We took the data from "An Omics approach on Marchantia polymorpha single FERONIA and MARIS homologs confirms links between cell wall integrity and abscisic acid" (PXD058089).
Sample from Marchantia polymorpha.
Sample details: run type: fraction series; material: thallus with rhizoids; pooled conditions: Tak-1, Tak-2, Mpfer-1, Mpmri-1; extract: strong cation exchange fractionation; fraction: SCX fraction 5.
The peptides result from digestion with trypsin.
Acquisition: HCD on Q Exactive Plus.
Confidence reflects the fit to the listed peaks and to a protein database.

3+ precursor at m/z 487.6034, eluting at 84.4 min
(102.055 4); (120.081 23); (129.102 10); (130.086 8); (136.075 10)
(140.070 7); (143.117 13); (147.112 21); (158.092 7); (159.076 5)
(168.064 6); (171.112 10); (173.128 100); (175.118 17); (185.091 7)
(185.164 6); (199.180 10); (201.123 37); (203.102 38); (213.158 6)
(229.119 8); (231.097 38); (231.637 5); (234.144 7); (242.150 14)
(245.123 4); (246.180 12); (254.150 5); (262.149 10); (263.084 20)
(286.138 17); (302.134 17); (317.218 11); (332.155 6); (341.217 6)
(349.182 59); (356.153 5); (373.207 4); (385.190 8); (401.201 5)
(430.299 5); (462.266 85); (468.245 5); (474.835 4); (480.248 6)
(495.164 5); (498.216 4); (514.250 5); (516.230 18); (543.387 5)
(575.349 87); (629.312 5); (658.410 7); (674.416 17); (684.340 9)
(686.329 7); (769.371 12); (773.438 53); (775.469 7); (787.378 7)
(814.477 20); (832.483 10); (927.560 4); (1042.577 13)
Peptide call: TEAVDIGTVLLSSR
Confidence: high, 99%
Could also be: none close
Mods: none
Precursor mass error: +0.1 ppm
Cleavages seen: 12 of 13
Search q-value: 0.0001
Observed mass: 1459.788 Da
Fragment ions:
(102.055 4) = immonium E; (120.081 23) = none; (129.102 10) = none; (130.086 8) = none; (136.075 10) = none
(140.070 7) = none; (143.117 13) = int(AV-CO); (147.112 21) = none; (158.092 7) = y1-NH3; (159.076 5) = int(GT)
(168.064 6) = none; (171.112 10) = int(AV); (173.128 100) = int(TV-CO); (175.118 17) = y1; (185.091 7) = none
(185.164 6) = int(VL-CO); (199.180 10) = none; (201.123 37) = int(TV); (203.102 38) = a2; (213.158 6) = int(VL)
(229.119 8) = int(DI); (231.097 38) = b2; (231.637 5) = y4²⁺; (234.144 7) = none; (242.150 14) = none
(245.123 4) = y2-NH3; (246.180 12) = none; (254.150 5) = none; (262.149 10) = y2; (263.084 20) = none
(286.138 17) = int(AVD); (302.134 17) = b3; (317.218 11) = none; (332.155 6) = y3-NH3; (341.217 6) = none
(349.182 59) = y3; (356.153 5) = none; (373.207 4) = a4; (385.190 8) = none; (401.201 5) = b4
(430.299 5) = none; (462.266 85) = y4; (468.245 5) = none; (474.835 4) = none; (480.248 6) = none
(495.164 5) = none; (498.216 4) = b5-H2O; (514.250 5) = none; (516.230 18) = b5; (543.387 5) = none
(575.349 87) = y5; (629.312 5) = b6; (658.410 7) = none; (674.416 17) = y6; (684.340 9) = none
(686.329 7) = b7; (769.371 12) = b8-H2O; (773.438 53) = none; (775.469 7) = y7; (787.378 7) = b8
(814.477 20) = y8-H2O; (832.483 10) = y8; (927.560 4) = y9-H2O; (1042.577 13) = y10-H2O